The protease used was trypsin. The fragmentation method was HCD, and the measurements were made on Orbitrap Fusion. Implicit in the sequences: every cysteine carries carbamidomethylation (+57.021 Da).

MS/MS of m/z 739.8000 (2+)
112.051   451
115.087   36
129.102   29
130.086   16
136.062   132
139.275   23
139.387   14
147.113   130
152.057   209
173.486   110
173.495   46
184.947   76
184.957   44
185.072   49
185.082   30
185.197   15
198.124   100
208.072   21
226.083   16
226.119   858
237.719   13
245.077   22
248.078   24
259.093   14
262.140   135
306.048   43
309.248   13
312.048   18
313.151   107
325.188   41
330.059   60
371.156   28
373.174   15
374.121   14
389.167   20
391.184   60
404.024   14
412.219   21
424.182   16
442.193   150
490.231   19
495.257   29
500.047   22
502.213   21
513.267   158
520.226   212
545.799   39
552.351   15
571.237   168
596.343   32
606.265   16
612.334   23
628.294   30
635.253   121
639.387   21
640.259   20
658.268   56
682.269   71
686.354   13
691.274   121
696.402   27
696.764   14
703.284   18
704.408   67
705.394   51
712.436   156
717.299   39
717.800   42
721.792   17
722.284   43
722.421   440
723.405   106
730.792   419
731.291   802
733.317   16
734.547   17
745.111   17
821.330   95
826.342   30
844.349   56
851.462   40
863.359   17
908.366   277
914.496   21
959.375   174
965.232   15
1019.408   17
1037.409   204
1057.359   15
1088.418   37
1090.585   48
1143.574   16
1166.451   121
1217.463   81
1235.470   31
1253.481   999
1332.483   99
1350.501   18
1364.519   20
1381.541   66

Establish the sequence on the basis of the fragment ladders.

The precursor ion (m/z 739.8000, charge 2+) has a neutral mass of 1477.585 Da.

From a start of water plus a proton (19.018), the y ions read from the C-terminal end:
y1 147.113: +128.095 = K
y2 262.140: +115.027 = D
y3 391.184: +129.044 = E
y4 520.226: +129.042 = E
y5 635.253: +115.027 = D
y6 821.330: +186.077 = W
y7 908.366: +87.036 = S
y8 1037.409: +129.043 = E
y9 1166.451: +129.042 = E
y10 1253.481: +87.030 = S
y11 1381.541: +128.060 = Q
Spacing between the final y ion and MH+: 97.05 = P

b series, reading in from the N-terminus, initial value a proton (1.007):
b2 226.119: +225.112 = a gap that could be P + Q
b3 313.151: +87.032 = S
b4 442.193: +129.042 = E
b5 571.237: +129.044 = E
b6 658.268: +87.031 = S
b7 844.349: +186.081 = W
b8 959.375: +115.026 = D
b9 1088.418: +129.043 = E
b10 1217.463: +129.045 = E
b11 1332.483: +115.020 = D
MH+ minus water minus the last b ion: 128.10 = K

The matching sequence is PQSEESWDEEDK, which has a calculated mass of 1477.584 Da.

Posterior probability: 99%
Peak assignments:
  147.113 y1 +K
  262.140 y2 +D
  391.184 y3 +E
  520.226 y4 +E
  635.253 y5 +D
  821.330 y6 +W
  908.366 y7 +S
  1037.409 y8 +E
  1166.451 y9 +E
  1253.481 y10 +S
  1381.541 y11 +Q
  691.274 y11²⁺
  226.119 b2 +PQ
  313.151 b3 +S
  442.193 b4 +E
  571.237 b5 +E
  658.268 b6 +S
  844.349 b7 +W
  959.375 b8 +D
  1088.418 b9 +E
  1217.463 b10 +E
  1332.483 b11 +D
  129.102 y1-H2O
  130.086 y1-NH3
  373.174 y3-H2O
  502.213 y4-H2O
  1235.470 y10-H2O
  1364.519 y11-NH3
  682.269 y11-H2O²⁺
  424.182 b4-H2O
  640.259 b6-H2O
  826.342 b7-H2O
  198.124 a2
  730.792 precursor-H2O²⁺
  731.291 precursor-NH3²⁺
  245.077 int. DE
  259.093 int. EE
  374.121 int. DEE